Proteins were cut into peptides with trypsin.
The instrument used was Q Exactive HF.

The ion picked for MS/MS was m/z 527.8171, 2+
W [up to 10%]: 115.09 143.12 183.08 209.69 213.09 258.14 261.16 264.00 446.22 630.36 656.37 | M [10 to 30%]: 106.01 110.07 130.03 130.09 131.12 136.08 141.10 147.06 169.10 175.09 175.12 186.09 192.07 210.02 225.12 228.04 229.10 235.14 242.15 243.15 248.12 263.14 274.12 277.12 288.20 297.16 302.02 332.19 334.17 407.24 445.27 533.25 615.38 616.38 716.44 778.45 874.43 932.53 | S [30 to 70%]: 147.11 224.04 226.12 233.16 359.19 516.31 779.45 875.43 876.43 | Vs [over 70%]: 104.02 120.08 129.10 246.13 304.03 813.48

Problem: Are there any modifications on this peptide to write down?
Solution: No, there is none to report.

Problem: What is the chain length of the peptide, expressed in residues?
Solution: It has 10 residues.

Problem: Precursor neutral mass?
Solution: 1053.620 Da, obtained as 2 × (m/z − 1.00728).

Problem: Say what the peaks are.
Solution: [(147.11, "y1+ +K"), (445.27, "y4+ +QGI"), (516.31, "y5+ +A"), (716.44, "y7+ +SL"), (813.48, "y8+ +P"), (407.24, "y8++"), (242.15, "b2+ +IQ"), (129.10, "y1-H2O+"), (130.09, "y1-NH3+"), (225.12, "b2-NH3+")]

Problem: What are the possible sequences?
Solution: IQPSLAQGIK (confident)
Probable co-eluting peptide: IFEANKPMLSSPDK (3+), giving b2+ 261.16, y3+ 359.19, y4+ 446.22, y5+ 533.25, y8+ 874.43